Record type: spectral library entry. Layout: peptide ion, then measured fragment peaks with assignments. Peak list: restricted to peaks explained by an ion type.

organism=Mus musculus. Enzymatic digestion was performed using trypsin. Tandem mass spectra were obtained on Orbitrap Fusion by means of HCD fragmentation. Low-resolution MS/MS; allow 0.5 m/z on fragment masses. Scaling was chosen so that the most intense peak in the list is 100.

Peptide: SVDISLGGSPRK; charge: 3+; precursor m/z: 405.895
```text
129.20;29 y_1-18
159.13;100 a_2
187.17;20 b_2
244.26;9 y_4^2+
301.28;28 y_6^2+
357.86;11 y_7^2+
383.25;10 y_3-17
400.35;8 y_3
401.43;17 y_8^2+
515.50;7 y_10^2+
544.35;11 y_5
584.38;6 y_6-17
601.37;61 y_6
602.36;31 y_6 M+1
714.45;15 y_7
715.46;9 y_7 M+1
784.44;4 y_8-17
785.48;2 y_8-17 M+1
801.52;29 y_8
802.51;19 y_8 M+1
```
Posterior probability: 0.99